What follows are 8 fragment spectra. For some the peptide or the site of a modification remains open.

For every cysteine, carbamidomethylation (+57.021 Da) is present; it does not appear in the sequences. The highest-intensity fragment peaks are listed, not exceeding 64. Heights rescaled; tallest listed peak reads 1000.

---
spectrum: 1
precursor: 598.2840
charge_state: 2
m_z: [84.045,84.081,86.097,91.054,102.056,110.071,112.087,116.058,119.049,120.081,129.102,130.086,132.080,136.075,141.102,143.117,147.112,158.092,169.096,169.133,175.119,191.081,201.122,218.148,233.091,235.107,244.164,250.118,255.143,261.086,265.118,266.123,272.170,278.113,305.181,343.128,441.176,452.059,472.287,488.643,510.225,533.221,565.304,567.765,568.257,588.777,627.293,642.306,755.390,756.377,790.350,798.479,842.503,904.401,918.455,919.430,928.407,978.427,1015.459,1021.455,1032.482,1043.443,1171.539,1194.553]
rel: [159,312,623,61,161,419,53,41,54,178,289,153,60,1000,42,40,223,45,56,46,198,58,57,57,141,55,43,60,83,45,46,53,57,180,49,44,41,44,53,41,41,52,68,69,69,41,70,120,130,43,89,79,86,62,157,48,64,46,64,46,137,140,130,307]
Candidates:
  YNYLSLDSAK plus a sodium ion in place of a proton (+21.982 Da), site not determined (0.90)
Protein: Unconventional myosin-Ib (Myo1b, Q05096)
Position in protein: 232-241
Fragment matches:
  84.081 imm(K-NH3)
  86.097 imm(L/I)
  129.102 y1-H2O
  130.086 y1-NH3
  136.075 imm(Y)
  147.112 y1
  201.122 y2-NH3
  218.148 y2
  250.118 a2
  261.086 b2-NH3
  278.113 b2
  305.181 y3
  441.176 b3
  642.306 y6
  755.390 y7
  918.455 y8
  1015.459 y9-NH3

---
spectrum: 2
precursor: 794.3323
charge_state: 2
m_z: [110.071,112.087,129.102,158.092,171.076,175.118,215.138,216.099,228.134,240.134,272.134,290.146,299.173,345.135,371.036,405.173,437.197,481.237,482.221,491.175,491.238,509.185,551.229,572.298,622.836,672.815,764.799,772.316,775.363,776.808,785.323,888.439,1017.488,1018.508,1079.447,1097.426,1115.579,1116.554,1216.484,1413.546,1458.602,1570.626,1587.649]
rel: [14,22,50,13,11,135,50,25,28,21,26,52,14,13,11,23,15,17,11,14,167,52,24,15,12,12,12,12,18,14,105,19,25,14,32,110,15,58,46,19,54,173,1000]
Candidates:
  ELEDATETADAMNR with a sodium ion in place of a proton (+21.982 Da) (unlocalised) (0.40)
Fragment matches:
  112.087 imm(R-NH3)
  158.092 y1-NH3
  175.118 y1
  215.138 a2
  272.134 y2-NH3
  491.175 b4-H2O
  491.238 y4
  509.185 b4
  785.323 p-H2O²⁺
  1097.426 b10
  1216.484 y11
  1413.546 b13
  1458.602 y13
  1587.649 p

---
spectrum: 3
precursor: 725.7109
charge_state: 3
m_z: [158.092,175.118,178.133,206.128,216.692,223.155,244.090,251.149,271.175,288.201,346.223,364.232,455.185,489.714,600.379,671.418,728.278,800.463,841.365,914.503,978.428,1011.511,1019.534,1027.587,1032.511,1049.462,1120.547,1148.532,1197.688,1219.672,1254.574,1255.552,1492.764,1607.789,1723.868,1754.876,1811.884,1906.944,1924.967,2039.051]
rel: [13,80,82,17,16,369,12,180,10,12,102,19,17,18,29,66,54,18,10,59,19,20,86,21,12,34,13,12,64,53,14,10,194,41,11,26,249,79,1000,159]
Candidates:
  HILGFDTGDAVLNEAAQILR with a sodium ion in place of a proton (+21.982 Da) (unlocalised) (0.90)
Fragment matches:
  158.092 y1-NH3
  175.118 y1
  223.155 a2
  244.090 int. NE
  251.149 b2
  271.175 y2-NH3
  288.201 y2
  346.223 b3-H2O
  364.232 b3
  489.714 b9²⁺
  600.379 y5
  671.418 y6
  800.463 y7
  914.503 y8
  978.428 b9
  1019.534 y19²⁺
  1027.587 y9
  1049.462 b10
  1148.532 b11
  1197.688 y11
  1492.764 y14
  1607.789 y15
  1754.876 y16
  1811.884 y17
  1906.944 y18-H2O
  1924.967 y18

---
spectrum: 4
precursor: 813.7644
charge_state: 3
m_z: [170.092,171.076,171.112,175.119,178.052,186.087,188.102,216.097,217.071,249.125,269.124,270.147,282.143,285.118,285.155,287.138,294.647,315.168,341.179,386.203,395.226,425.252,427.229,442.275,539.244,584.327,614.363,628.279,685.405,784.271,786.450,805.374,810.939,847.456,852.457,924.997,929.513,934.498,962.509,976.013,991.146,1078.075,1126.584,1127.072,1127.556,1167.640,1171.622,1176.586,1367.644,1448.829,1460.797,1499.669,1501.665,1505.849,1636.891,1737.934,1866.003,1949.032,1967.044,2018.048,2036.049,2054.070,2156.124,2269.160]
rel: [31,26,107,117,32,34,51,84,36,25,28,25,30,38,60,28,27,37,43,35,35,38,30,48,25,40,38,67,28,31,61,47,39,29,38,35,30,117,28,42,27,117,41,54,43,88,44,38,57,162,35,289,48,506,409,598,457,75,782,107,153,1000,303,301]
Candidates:
  VANTSTQTMGPR(me2)PAAAATAATPAVR (0.85)
Chemical formula: C102H175N33O34S
Theoretical neutral mass: 2438.2700 Da
Precursor mass error: +0.6 ppm
Protein: Polyadenylate-binding protein 1 (Pabpc1, Q9EPH8)
Position in protein: 482-506
Fragment matches:
  171.112 b2
  175.119 y1
  186.087 int. AN
  188.102 int. NT-CO
  216.097 int. NT
  270.147 int. ATP
  285.155 b3
  315.168 int. AAAT
  341.179 int. AATP
  386.203 b4
  425.252 y4-NH3
  442.275 y4
  584.327 y13²⁺
  614.363 y6
  685.405 y7
  786.450 y8
  924.997 y19-NH3²⁺
  1078.075 y22²⁺
  1126.584 y23-NH3²⁺
  1167.640 y13
  1448.829 y15
  1505.849 y16
  1636.891 y17
  1737.934 y18
  1866.003 y19
  1949.032 y20-H2O
  1967.044 y20
  2036.049 y21-H2O
  2054.070 y21
  2269.160 y23

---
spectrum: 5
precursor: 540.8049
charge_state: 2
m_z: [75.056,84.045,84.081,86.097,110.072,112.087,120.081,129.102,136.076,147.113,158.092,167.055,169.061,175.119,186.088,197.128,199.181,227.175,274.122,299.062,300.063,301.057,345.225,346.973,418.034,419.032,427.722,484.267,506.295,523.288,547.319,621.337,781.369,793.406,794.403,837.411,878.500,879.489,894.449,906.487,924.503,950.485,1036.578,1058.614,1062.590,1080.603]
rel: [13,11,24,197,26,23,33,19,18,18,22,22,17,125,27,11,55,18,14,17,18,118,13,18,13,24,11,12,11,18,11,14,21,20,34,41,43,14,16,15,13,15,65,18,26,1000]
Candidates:
  LLGVEGTTLR plus a sodium ion in place of a proton (+21.982 Da), site not determined (0.90)
Protein: Unconventional myosin-Ic (Myo1c, Q63355)
Position in protein: 322-331
Fragment matches:
  86.097 imm(L/I)
  112.087 imm(R-NH3)
  158.092 y1-NH3
  175.119 y1
  199.181 a2
  227.175 b2
  427.722 y8²⁺
  484.267 y9²⁺
  547.319 y5
  793.406 b8
  837.411 y8-NH3
  878.500 a9
  906.487 b9
  950.485 y9-NH3
  1080.603 p

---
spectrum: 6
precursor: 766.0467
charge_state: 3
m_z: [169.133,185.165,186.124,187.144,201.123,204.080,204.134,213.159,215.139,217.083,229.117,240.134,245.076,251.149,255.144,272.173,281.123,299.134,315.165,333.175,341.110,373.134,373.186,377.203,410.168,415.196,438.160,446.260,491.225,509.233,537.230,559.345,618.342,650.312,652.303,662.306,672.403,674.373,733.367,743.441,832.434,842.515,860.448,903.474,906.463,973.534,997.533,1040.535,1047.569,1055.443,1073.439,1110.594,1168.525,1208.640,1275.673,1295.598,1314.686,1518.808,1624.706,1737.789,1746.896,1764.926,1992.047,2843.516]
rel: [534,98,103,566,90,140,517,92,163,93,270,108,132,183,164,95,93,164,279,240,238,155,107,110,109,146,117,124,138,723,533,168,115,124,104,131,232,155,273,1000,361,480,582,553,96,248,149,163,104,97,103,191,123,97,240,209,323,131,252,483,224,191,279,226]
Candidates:
  LN(deam)EQYEHASIHLWDLLEGK (0.99)
Chemical formula: C104H154N26O33
Theoretical neutral mass: 2295.1172 Da
Precursor mass error: +0.5 ppm
Fragment matches:
  186.124 y2-H2O
  201.123 a2
  204.134 y2
  229.117 b2
  315.165 y3-H2O
  333.175 y3
  373.134 int. N(deam)EQ
  415.196 int. LWD
  446.260 y4
  537.230 b9²⁺
  559.345 y5
  662.306 b11²⁺
  674.373 y6
  860.448 y7
  973.534 y8
  1055.443 b9-H2O
  1073.439 b9
  1110.594 y9
  1168.525 b10-H2O
  1518.808 y13
  1737.789 b14

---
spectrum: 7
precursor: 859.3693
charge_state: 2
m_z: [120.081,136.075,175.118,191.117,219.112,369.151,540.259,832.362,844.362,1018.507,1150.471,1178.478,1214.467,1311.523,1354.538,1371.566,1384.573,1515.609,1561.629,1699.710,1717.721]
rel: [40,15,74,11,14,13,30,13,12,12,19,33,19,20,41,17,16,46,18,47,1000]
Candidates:
  FAQPGSFEYEYAMR plus a sodium ion in place of a proton (+21.982 Da), site not determined (0.40)
Fragment matches:
  120.081 imm(F)
  136.075 imm(Y)
  175.118 y1
  191.117 a2
  219.112 b2
  540.259 y4
  832.362 y6
  1150.471 a10
  1178.478 b10
  1354.538 y11-NH3
  1371.566 y11
  1717.721 p

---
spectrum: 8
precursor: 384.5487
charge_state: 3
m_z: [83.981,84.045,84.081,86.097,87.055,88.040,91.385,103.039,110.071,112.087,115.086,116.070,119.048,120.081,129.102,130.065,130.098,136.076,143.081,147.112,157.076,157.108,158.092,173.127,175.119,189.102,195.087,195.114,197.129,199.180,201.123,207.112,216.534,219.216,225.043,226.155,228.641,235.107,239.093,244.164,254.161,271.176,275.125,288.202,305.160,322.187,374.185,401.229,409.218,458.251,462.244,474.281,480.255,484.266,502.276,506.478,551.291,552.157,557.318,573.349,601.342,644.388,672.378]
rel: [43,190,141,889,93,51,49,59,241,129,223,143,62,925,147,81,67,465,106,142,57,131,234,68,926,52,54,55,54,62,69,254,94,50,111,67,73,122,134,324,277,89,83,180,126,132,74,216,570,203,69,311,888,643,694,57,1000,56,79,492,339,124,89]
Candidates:
  RPFTVAASFR (0.99)
Chemical formula: C53H82N16O13
Theoretical neutral mass: 1150.6247 Da
Precursor mass error: -0.4 ppm
Protein: LIM domain and actin-binding protein 1 (Lima1, F1LR10)
Position in protein: 588-597
Fragment matches:
  112.087 imm(R-NH3)
  115.086 int. AA-CO
  120.081 imm(F)
  143.081 int. AA
  157.108 y1-H2O
  158.092 y1-NH3
  173.127 int. TV-CO
  175.119 y1
  201.123 int. TV
  207.112 int. SF-CO
  235.107 int. SF
  254.161 b2
  305.160 y2-NH3
  322.187 y2
  401.229 b3
  409.218 y3
  462.244 y4-H2O
  474.281 a4
  480.255 y4
  484.266 b4-H2O
  502.276 b4
  551.291 y5
  573.349 a5
  601.342 b5
  644.388 a6
  672.378 b6

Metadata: Taxonomy: Rattus norvegicus. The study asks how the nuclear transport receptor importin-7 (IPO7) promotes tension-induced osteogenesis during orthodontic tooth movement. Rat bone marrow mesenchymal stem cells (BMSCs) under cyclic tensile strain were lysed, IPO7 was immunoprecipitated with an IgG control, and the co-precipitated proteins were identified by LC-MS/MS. BMSCs after 24 h cyclic tensile strain lysed in IP buffer; immunoprecipitation with anti-IPO7 or IgG on Protein A/G magnetic beads; LC-MS/MS on Q Exactive with HCD fragmentation. Digestion protease: trypsin. Tandem mass spectra were obtained on Q Exactive. Multiply charged fragments may be listed at their singly charged m/z, since the data were charge-deconvoluted.